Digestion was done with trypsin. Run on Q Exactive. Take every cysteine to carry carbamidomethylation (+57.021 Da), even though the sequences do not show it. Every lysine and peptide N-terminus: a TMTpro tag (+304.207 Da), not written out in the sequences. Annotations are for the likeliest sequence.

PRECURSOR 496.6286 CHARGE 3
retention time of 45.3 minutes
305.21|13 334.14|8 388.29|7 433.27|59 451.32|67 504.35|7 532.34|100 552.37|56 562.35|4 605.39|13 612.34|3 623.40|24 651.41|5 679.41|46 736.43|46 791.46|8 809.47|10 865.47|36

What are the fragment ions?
[(532.34, "b2"), (451.32, "y1"), (433.27, "b1"), (552.37, "y2"), (736.43, "b4"), (679.41, "b3"), (865.47, "b5"), (623.40, "y3"), (605.39, "y3-18"), (305.21, "cleaved tag"), (809.47, "y5"), (334.14, "int. FGE"), (791.46, "y5-18"), (504.35, "a2"), (651.41, "a3")]

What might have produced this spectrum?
{"QVFGEATK": "confident"}

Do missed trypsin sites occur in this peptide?
None were missed.

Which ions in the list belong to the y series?
y1, y2, y3 and y5.

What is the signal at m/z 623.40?
mz=623.40; ion=y3; description=the last 3 residues (ATK), charge 1+